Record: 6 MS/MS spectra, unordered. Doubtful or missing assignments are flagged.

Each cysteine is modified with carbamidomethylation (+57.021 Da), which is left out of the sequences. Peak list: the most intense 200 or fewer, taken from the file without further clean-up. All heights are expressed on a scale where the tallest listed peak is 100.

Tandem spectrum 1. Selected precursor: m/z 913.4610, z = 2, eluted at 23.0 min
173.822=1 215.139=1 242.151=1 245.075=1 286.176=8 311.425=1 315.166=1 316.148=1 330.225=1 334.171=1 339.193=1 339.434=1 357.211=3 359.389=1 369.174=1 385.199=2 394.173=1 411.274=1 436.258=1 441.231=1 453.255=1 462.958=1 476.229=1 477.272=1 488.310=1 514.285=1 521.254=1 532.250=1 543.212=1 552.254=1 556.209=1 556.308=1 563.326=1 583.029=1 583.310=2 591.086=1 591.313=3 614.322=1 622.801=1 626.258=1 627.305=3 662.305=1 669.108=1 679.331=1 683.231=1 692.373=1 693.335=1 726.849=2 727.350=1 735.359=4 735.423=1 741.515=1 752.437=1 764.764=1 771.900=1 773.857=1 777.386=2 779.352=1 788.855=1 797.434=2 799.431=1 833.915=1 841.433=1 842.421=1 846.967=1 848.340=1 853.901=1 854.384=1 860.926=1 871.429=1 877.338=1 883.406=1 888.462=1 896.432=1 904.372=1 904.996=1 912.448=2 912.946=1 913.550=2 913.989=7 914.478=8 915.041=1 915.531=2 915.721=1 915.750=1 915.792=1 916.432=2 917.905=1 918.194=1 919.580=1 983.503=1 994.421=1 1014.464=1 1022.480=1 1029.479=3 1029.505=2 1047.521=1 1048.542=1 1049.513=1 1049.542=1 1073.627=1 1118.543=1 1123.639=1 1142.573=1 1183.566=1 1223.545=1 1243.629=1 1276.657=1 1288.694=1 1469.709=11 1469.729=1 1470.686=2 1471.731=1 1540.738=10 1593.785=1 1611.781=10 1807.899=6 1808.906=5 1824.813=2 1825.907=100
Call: TLAAPETLDHWNTQTK
Reliability: 90%
Other candidates: none
Calculated mass: 1824.9006 Da | Mass error: +3.7 ppm
Peak identities: y4 477.272 | y5 591.313 | y6 777.386 | y8 1029.479 | y9 1142.573 | y10 1243.629 | y12 1469.709 | y12^2 735.359 | y13 1540.738 | y14 1611.781 | b2 215.139 | b3 286.176 | b4 357.211 | b6 583.310 | b8 797.434 | b10 1049.542 | y7-H2O 896.432 | y12-NH3^2 726.849 | y14-H2O 1593.785 | b5-H2O 436.258 | precursor 1825.907 | internal LDHW 552.254 | y12-NH3^2 M+1 727.350

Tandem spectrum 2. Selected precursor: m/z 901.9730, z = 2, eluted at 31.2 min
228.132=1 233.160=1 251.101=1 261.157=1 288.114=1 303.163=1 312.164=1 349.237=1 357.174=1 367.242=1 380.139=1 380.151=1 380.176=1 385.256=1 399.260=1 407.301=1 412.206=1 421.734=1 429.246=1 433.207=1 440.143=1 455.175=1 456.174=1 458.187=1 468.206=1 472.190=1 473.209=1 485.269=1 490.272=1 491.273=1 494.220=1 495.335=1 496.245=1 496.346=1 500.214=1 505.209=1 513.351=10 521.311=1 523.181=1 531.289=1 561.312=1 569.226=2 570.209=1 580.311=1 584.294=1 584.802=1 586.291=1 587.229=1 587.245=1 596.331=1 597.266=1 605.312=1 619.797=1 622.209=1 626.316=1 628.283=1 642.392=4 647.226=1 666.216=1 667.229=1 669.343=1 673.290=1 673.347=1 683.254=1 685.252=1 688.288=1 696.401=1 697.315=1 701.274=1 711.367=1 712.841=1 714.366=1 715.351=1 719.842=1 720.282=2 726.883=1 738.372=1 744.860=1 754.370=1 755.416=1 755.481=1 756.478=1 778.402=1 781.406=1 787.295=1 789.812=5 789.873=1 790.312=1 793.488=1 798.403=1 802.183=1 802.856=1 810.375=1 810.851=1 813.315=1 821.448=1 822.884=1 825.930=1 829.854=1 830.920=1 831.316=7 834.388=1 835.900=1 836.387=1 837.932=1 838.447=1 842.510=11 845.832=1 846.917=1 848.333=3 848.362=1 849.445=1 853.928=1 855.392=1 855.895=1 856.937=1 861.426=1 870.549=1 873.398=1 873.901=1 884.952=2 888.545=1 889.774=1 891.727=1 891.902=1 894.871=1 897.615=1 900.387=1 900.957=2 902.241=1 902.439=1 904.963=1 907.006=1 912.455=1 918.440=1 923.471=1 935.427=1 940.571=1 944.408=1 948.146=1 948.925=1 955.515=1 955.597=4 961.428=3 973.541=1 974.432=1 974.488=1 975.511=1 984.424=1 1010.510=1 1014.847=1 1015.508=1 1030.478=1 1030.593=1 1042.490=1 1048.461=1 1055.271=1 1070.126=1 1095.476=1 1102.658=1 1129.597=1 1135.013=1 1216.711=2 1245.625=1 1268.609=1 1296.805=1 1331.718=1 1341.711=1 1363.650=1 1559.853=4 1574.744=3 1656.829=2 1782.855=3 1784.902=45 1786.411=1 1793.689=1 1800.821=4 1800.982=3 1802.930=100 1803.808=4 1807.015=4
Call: QDLDDNFISLEPLRK
Reliability: 99%
Other candidates: none
Calculated mass: 1801.9210 Da | Mass error: +5.8 ppm
Peak identities: y4 513.351 | y5 642.392 | y6 755.481 | y7 842.510 | y8 955.597 | y9 1102.658 | y10 1216.711 | y11 1331.718 | y13 1559.853 | y14^2 837.932 | b3 357.174 | b5 587.229 | b6 701.274 | b7 848.333 | b8 961.428 | b9 1048.461 | b14 1656.829 | b4-NH3 455.175 | b5-H2O 569.226 | b5-NH3 570.209 | b6-H2O 683.254 | b7-NH3 831.316 | b8-NH3 944.408 | precursor 1802.930 | internal LDDN 458.187 | y6 M+1 756.478

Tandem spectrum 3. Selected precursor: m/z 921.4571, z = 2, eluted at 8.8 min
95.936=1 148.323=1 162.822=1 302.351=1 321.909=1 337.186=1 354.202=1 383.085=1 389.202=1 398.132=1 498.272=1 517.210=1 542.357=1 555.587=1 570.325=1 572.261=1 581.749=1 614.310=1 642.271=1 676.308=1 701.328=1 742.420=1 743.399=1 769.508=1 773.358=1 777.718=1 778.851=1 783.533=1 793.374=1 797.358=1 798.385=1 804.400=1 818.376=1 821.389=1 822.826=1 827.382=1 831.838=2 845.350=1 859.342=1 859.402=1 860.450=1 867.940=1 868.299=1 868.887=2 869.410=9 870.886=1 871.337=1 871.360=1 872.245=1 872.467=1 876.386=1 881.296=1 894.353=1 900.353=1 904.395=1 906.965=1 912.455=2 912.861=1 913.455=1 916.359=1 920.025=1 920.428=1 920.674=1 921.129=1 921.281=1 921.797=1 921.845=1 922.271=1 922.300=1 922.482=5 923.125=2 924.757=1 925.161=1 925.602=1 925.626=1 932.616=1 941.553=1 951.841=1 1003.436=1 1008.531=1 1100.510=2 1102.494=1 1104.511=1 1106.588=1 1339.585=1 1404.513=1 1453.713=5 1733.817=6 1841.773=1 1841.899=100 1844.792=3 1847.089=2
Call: VTSTPQKPQAEQEENR
Reliability: 60%
Other candidates: something unlisted [40%]
Peak identities: y8 1003.436 | y9 1100.510 | y12 1453.713 | y14^2 821.389 | b4 389.202 | b6 614.310 | b7 742.420 | precursor-H2O^2 912.455 | precursor 1841.899

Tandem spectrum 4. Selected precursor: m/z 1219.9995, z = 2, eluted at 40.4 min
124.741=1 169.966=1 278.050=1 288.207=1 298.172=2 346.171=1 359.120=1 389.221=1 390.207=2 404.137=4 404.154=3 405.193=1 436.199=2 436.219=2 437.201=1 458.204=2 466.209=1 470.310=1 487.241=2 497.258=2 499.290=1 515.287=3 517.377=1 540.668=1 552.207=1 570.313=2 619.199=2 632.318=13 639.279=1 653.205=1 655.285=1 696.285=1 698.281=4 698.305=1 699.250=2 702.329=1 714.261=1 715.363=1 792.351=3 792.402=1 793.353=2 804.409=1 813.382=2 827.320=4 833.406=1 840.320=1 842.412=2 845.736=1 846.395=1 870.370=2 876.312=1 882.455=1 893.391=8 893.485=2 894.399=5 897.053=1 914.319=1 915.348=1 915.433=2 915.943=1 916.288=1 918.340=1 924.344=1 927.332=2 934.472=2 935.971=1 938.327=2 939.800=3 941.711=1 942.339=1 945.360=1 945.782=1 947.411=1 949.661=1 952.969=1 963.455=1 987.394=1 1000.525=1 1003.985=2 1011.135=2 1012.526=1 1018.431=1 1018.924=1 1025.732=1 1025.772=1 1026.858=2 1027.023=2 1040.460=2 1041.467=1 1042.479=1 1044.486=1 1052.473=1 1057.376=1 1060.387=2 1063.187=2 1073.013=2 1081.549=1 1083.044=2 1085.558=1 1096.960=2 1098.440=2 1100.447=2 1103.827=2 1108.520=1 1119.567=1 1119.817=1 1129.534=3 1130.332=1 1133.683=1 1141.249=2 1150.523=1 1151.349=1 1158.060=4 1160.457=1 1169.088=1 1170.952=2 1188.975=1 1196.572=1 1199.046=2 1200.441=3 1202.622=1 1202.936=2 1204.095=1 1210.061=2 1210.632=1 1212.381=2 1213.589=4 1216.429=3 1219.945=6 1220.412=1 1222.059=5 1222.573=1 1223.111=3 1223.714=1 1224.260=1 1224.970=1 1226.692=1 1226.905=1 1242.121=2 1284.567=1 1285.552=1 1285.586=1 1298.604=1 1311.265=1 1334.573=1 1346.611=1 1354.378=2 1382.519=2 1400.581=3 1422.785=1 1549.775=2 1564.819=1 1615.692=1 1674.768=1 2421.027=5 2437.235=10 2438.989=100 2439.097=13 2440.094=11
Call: GWCFFEDDVNEFTCPVCTR
Reliability: 90%
Other candidates: none
Calculated mass: 2437.9766 Da | Mass error: +3.2 ppm
Peak identities: y3 436.199 | y5 632.318 | y6 792.351 | y7 893.391 | y8 1040.460 | y16^2 1018.431 | y17^2 1098.440 | b3 404.137 | b5 698.281 | b6 827.320 | b7 942.339 | b8 1057.376 | b7-H2O 924.344 | b11-NH3 1382.519 | precursor 2438.989 | y6 M+1 793.353 | y7 M+1 894.399 | y16^2 M+1 1018.924 | y8 M+1 1041.467

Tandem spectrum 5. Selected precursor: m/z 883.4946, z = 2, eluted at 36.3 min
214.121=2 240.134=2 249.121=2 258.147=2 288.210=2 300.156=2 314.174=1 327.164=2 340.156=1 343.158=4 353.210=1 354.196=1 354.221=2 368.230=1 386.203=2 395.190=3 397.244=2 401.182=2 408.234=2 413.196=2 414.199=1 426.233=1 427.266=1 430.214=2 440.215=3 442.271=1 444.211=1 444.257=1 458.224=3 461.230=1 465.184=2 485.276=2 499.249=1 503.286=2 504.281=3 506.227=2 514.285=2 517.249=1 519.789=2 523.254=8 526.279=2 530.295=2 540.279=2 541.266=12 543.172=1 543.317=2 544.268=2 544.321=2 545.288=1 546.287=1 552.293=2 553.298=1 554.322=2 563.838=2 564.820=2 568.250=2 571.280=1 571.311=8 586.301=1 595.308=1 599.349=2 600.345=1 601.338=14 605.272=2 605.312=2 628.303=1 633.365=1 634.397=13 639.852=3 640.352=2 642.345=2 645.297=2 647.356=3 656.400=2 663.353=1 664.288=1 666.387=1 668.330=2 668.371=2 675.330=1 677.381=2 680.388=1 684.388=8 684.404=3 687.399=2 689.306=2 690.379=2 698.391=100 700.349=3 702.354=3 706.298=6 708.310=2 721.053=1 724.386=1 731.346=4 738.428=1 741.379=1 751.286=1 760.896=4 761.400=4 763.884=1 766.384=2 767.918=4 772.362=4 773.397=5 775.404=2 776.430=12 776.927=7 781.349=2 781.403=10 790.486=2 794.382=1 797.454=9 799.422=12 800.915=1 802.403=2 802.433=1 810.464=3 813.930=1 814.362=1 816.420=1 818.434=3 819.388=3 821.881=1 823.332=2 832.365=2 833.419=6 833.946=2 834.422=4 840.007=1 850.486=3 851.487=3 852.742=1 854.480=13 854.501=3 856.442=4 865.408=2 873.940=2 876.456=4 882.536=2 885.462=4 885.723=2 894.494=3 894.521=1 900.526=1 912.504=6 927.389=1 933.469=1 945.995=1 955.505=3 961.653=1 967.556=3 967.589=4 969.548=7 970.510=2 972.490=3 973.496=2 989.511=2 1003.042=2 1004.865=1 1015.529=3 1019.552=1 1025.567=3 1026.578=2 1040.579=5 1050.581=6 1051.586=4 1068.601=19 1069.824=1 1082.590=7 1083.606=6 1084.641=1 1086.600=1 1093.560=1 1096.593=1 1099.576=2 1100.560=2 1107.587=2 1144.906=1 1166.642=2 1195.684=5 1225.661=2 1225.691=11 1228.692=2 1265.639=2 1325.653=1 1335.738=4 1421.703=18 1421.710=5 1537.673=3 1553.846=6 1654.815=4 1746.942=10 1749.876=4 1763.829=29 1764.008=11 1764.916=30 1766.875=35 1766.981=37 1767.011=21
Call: LGSIAEIDLGVPPPIM[Oxidation]K
Reliability: 99%
Other candidates: none
Calculated mass: 1764.9696 Da | Mass error: +2.9 ppm
Peak identities: y4 504.281 | y5 601.338 | y6 698.391 | y7 797.454 | y8 854.480 | y9 967.556 | y10 1082.590 | y11 1195.684 | b3 258.147 | b5 442.271 | b6 571.311 | b7 684.388 | b8 799.422 | b9 912.504 | b11 1068.601 | y6-CH4SO 634.397 | y8-CH4SO 790.486 | y16-NH3^2 818.434 | b3-H2O 240.134 | b7-H2O 666.387 | b8-H2O 781.403 | b9-H2O 894.494 | b11-H2O 1050.581 | a6 543.317 | a7 656.400 | precursor-CH4SO^2 851.487 | internal IAE 314.174 | b11-H2O M+1 1051.586

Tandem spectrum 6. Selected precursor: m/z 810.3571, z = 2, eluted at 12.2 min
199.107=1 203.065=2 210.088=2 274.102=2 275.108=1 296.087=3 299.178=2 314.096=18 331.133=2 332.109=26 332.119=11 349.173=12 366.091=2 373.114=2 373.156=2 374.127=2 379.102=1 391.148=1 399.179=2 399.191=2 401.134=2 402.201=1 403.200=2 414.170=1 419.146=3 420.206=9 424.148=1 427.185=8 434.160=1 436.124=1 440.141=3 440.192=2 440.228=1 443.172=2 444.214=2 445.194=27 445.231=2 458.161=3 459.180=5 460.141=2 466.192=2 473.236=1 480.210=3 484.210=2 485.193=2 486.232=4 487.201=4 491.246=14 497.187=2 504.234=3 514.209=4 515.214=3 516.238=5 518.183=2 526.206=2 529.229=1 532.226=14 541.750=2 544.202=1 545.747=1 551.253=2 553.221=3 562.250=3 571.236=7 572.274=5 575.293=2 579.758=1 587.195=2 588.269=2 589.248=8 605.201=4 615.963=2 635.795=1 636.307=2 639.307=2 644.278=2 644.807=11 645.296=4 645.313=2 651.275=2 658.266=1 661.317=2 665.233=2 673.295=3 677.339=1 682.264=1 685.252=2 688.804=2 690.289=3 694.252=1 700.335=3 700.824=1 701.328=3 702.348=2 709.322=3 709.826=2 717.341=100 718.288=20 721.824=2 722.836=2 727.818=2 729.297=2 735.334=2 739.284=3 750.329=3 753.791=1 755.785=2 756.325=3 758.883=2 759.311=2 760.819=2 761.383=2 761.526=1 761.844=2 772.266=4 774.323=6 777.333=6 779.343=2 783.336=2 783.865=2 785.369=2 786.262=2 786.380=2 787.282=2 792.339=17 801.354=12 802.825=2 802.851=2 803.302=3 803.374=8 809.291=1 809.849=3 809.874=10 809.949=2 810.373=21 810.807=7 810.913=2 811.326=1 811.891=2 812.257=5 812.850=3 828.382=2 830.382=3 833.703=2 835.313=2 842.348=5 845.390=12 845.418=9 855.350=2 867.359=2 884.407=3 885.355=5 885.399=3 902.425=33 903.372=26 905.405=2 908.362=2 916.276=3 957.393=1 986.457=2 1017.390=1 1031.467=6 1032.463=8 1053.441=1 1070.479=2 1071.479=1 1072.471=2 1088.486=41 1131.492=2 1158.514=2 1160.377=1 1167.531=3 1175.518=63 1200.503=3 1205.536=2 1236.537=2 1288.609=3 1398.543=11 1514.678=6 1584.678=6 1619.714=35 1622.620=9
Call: DSELSGEGQPEAADSK
Reliability: 99%
Other candidates: none
Calculated mass: 1618.6958 Da | Mass error: +2.3 ppm
Peak identities: y3 349.173 | y4 420.206 | y5 491.246 | y7 717.341 | y8 845.390 | y9 902.425 | y10 1031.467 | y10^2 516.238 | y11 1088.486 | y12 1175.518 | y12^2 588.269 | y13 1288.609 | y13^2 644.807 | y14^2 709.322 | b2 203.065 | b3 332.109 | b4 445.194 | b5 532.226 | b6 589.248 | b7 718.288 | b9 903.372 | b12 1200.503 | y4-H2O 402.201 | y5-H2O 473.236 | y8-NH3 828.382 | y9-H2O 884.407 | y9-NH3 885.399 | y11-H2O 1070.479 | y12-NH3^2 579.758 | y13-H2O^2 635.795 | y14-NH3^2 700.824 | b3-H2O 314.096 | b4-H2O 427.185 | b5-H2O 514.209 | b6-H2O 571.236 | b9-H2O 885.355 | a5 504.234 | precursor-H2O^2 801.354 | precursor 1619.714 | internal SGE 274.102 | y13^2 M+1 645.313 | y14^2 M+1 709.826 | y11-H2O M+1 1071.479

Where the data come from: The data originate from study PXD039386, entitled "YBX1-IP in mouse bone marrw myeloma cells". The sample under study is from Mus musculus. Conditions of this sample: material: bone marrow myeloma cells; treatment: immunoprecipitation with anti-YBX1 antibody; extract: YBX1 immunoprecipitate, in-gel trypsin digest. Protein digestion was performed with trypsin. Instrument and fragmentation method: Q Exactive HF, CID.